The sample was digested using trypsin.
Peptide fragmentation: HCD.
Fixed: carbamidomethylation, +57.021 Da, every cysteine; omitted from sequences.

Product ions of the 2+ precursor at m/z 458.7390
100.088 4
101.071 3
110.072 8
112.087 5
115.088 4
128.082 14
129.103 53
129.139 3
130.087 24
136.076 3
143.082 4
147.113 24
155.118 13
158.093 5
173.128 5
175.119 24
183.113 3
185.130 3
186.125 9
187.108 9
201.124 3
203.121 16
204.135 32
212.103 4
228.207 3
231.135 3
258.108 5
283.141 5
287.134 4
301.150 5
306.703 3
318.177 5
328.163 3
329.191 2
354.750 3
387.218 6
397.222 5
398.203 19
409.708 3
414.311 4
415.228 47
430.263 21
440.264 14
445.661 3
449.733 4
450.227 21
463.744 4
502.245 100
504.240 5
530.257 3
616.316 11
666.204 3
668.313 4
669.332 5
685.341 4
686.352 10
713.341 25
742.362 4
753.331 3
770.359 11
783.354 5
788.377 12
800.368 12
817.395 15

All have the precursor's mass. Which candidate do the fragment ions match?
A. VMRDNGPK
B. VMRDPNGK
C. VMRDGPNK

The answer is B. Number of matched b and y ions: 8 for A, 11 for B and 8 for C.

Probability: 99%
Peak labels: {"b4+": 502.245, "y1-H2O+": 129.103, "y4+": 415.228, "y2+": 204.135, "b6+": 713.341, "y1+": 147.113, "y1-NH3+": 130.087, "prec-NH3++": 450.227, "y4-NH3+": 398.203, "a2+": 203.121, "y7+": 817.395, "y7-NH3+": 800.368, "b7+": 770.359, "y6+": 686.352, "y2-NH3+": 187.108, "y2-H2O+": 186.125, "b3+": 387.218, "y3-NH3+": 301.150, "imm R-NH3": 112.087, "y3+": 318.177, "y6-NH3+": 669.332, "y4-H2O+": 397.222, "a6+": 685.341, "internal-PN": 212.103, "a7+": 742.362, "prec-H2O++": 449.733, "y5+": 530.257, "b7-NH3+": 753.331}